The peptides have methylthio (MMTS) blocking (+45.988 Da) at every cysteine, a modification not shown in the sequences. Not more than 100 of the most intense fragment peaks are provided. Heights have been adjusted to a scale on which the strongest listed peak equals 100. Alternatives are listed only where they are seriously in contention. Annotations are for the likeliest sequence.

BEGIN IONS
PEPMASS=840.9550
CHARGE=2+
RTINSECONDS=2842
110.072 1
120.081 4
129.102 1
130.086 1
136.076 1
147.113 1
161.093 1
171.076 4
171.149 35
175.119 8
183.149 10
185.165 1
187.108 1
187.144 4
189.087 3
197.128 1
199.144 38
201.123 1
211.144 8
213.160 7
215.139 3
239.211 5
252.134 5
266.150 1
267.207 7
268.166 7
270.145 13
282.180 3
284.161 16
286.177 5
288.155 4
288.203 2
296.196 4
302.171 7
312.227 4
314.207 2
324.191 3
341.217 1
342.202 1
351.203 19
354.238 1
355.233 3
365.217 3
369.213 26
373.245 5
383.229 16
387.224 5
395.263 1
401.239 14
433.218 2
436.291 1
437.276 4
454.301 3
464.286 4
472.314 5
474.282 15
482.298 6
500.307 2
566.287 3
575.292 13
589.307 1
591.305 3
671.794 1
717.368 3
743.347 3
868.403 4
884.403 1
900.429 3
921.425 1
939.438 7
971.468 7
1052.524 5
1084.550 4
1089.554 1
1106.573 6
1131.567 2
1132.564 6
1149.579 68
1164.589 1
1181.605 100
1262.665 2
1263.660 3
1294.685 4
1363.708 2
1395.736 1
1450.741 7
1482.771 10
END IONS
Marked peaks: 175.12 y1 +R | 288.20 y2 +L | 474.28 y3 +W | 589.31 y4 +D | 717.37 y5 +Q | 971.47 y7 +TH(+15.99) | 1084.55 y8 +I | 1181.61 y9 +P | 591.31 y9++ | 1294.69 y10 +L | 1395.74 y11 +T | 1482.77 y12 +S | 199.14 b2 +VV | 286.18 b3 +S | 387.22 b4 +T | 500.31 b5 +L | 1164.59 y9-NH3 | 268.17 b3-H2O | 369.21 b4-H2O | 482.30 b5-H2O | 171.15 a2 | 472.31 a5 | 161.09 internal ST-CO | 171.08 internal ST-H2O | 183.15 internal LP-CO | 187.11 internal VS | 187.14 internal TL-CO | 189.09 internal ST | 197.13 internal TL-H2O | 211.14 internal LP | 215.14 internal TL | 270.15 internal VST-H2O | 284.16 internal STL-H2O | 288.16 internal VST | 302.17 internal STL | 401.24 internal VSTL | 110.07 H immonium
Peptide: VVSTLPITH(+15.99)QDWLR (0.75) or none of these (0.25)

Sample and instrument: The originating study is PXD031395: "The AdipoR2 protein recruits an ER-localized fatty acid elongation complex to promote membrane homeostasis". The study's record names Caenorhabditis elegans and Homo sapiens. Recorded for this sample: strain: HEK293; material: cells; genotype: HA::AdipoR2 stable expression; extract: anti-HA immunoprecipitate; method: Q Exactive HF, HCD. Protease used: trypsin. The peptide ions were fragmented by HCD.